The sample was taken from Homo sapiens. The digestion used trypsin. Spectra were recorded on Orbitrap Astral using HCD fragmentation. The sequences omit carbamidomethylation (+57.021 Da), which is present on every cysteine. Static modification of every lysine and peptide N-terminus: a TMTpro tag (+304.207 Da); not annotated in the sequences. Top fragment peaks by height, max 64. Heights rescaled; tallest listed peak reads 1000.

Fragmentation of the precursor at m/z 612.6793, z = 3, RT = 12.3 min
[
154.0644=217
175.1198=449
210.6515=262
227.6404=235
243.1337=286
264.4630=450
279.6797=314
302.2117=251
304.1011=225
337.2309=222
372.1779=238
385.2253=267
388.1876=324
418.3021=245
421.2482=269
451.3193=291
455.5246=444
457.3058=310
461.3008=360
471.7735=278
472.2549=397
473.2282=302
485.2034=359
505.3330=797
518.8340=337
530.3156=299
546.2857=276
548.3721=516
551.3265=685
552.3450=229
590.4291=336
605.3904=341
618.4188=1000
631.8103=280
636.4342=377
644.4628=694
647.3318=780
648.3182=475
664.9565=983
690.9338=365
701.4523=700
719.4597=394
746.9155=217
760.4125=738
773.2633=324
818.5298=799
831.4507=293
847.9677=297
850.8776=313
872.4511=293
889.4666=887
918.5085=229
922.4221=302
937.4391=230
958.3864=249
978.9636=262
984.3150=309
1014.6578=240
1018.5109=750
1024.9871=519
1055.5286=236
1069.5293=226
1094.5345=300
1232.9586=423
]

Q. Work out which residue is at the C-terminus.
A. Arginine, i.e. R.

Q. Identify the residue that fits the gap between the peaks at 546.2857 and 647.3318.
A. The step is 101.0461; threonine (T) has residue mass 101.0477 and matches it.

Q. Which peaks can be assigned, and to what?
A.
- 175.1198: y1
- 546.2857: y4
- 647.3318: y5
- 760.4125: y6
- 889.4666: y7
- 1018.5109: y8
- 505.3330: b2
- 618.4188: b3
- 719.4597: b4
- 818.5298: b5
- 872.4511: y7-17
- 701.4523: b4-18
- 590.4291: a3
- 372.1779: internal EEL
- 473.2282: internal EELT

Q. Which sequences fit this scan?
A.
- SIITVEELTEIER - 99%